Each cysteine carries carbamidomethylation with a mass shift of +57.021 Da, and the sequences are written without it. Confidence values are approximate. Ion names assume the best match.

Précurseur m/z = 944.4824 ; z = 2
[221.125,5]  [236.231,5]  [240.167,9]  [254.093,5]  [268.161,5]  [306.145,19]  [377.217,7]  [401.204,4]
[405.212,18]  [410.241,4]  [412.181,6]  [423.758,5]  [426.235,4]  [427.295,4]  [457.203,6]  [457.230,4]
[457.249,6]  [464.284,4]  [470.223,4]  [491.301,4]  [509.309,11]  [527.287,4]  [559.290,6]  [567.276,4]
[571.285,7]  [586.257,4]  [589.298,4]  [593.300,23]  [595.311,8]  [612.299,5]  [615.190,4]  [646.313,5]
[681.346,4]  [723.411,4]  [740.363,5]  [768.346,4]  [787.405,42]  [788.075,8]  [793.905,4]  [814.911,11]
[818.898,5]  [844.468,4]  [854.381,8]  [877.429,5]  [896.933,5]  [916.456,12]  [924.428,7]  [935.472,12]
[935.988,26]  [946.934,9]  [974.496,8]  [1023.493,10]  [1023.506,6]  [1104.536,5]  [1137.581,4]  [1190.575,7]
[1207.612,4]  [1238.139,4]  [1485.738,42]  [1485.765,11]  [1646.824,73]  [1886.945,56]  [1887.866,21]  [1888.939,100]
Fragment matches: 1646.824 (y16); 593.300 (y5); 935.472 (p-H2O²⁺); 814.911 (y16-H2O²⁺); 509.309 (b5); 1023.493 (y9); 595.311 (y11-H2O²⁺); 924.428 (y8); 1190.575 (y11-NH3); 491.301 (b5-H2O); 410.241 (b4); 1207.612 (y11)
Top hit: QIPAVN[Deamidated]GALVAMEPYTGR, very low, 35%

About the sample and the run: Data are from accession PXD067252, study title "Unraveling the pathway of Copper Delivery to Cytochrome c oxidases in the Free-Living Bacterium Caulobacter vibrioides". Taxon: Caulobacter vibrioides NA1000. Sample details: strain: NA1000; material: whole cells. Proteolysis was carried out with trypsin. Which instrument? timsTOF Pro.